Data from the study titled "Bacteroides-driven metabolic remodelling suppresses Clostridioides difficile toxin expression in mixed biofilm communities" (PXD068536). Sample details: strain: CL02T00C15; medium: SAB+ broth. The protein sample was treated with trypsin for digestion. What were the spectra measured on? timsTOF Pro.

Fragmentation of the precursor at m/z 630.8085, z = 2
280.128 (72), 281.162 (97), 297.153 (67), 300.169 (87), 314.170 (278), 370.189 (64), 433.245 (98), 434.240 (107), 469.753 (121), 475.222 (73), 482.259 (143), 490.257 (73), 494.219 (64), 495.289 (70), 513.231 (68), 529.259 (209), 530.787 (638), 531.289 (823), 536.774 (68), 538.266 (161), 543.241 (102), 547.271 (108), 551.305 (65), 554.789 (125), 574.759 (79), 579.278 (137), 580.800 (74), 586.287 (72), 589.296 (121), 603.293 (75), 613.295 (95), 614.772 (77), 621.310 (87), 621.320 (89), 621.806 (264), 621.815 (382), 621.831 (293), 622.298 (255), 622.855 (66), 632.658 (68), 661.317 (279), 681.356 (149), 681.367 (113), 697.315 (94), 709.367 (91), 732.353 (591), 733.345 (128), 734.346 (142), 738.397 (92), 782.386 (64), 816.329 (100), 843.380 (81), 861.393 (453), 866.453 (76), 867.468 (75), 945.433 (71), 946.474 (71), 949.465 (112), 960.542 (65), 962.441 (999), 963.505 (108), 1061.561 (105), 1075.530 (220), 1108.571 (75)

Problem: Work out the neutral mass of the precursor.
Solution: Taking the proton mass 1.00728 off the m/z and then multiplying by 2 gives 1259.602 Da.

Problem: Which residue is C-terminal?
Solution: Lysine (K).

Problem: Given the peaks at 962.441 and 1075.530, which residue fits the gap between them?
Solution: A gap of 113.089 fits leucine or isoleucine (L/I), residue mass 113.084.

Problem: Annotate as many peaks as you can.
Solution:
490.26 → y4
547.27 → y5
661.32 → y6
732.35 → y7
861.39 → y8
962.44 → y9
1075.53 → y10
538.27 → y10^2
529.26 → b5
843.38 → y8-H2O
281.16 → b3-H2O
697.32 → b7-NH3
621.81 → parent-H2O^2
622.30 → parent-NH3^2

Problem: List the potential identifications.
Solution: NALTEANGDIDK
ID confidence: confident

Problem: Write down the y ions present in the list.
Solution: y4, y5, y6, y7, y8, y9 and y10.

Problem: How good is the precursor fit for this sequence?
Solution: From the calculated m/z, 630.8070, an error of +2.4 ppm follows.